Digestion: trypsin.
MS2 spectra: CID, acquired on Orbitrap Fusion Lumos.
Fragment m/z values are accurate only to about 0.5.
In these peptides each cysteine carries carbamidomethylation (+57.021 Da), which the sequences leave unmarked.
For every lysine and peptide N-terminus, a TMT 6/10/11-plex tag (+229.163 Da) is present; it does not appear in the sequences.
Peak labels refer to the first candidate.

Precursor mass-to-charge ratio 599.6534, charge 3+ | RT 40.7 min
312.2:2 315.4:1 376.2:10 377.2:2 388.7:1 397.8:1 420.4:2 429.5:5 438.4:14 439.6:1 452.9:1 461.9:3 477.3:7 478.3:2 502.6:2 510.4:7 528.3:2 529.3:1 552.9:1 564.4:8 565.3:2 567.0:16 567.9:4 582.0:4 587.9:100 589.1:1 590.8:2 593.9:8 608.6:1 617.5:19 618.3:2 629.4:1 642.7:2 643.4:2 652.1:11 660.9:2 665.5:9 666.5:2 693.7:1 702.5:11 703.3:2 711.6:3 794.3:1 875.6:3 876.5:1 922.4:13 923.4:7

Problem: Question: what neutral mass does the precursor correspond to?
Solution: With 1.00728 as the proton mass, (m/z − 1.00728) × 3 = 1795.938 Da.

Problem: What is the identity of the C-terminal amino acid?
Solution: K, that is, lysine.

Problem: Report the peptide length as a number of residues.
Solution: It has 12 residues.

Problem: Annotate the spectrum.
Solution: [(376.2, "y1"), (564.4, "y3"), (665.5, "y4"), (875.6, "y6"), (438.4, "y6++"), (922.4, "b6"), (461.9, "b6++"), (510.4, "b7++"), (711.6, "b11++"), (429.5, "y6-H2O++"), (702.5, "b11-H2O++"), (567.0, "y8++ or b8++"), (617.5, "y9++ or b9++"), (652.1, "y10-H2O++ or b10-H2O++"), (593.9, "p-H2O+++"), (377.2, "y1 13C"), (565.3, "y3 13C"), (666.5, "y4 13C"), (876.5, "y6 13C"), (923.4, "b6 13C")]

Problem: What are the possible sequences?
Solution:
1. SCSTEQPLTSTK	0.99

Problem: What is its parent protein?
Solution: Glutamine and serine-rich protein 1 (QSER1, Q2KHR3), residues 282 to 293.